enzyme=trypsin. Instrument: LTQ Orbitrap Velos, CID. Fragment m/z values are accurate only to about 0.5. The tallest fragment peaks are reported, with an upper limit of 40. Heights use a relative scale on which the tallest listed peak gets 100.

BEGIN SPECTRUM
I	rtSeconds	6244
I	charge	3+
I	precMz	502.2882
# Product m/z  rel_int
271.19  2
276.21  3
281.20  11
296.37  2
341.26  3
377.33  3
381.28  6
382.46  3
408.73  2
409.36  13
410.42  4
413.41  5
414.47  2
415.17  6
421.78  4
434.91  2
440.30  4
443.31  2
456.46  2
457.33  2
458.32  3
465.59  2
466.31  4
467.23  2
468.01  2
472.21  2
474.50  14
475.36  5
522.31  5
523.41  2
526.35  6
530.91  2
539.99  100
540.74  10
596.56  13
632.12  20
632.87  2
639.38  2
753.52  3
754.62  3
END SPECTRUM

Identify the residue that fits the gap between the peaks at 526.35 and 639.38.
For a gap of 113.03, the match is leucine or isoleucine (L/I), with residue mass 113.08.

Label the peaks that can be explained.
m/z 276.21: y2 +TR
m/z 413.41: y3 +H
m/z 526.35: y4 +L
m/z 639.38: y5 +L
m/z 753.52: y6 +N
m/z 434.91: y7^2+ +D
m/z 539.99: y9^2+ +LP
m/z 596.56: y10^2+ +L
m/z 632.12: y11^2+ +A
m/z 474.50: y8-18^2+
m/z 409.36: b4-18
m/z 410.42: b4-18 isotope

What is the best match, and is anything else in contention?
* EIALLPDNLLHTR (0.99)

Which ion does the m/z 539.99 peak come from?
Peak m/z 539.99 -> y9^2+: the last 9 residues (LPDNLLHTR), charge 2+.

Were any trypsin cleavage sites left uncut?
Zero missed sites.

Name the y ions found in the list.
y2, y3, y4, y5, y6, y7, y9, y10 and y11.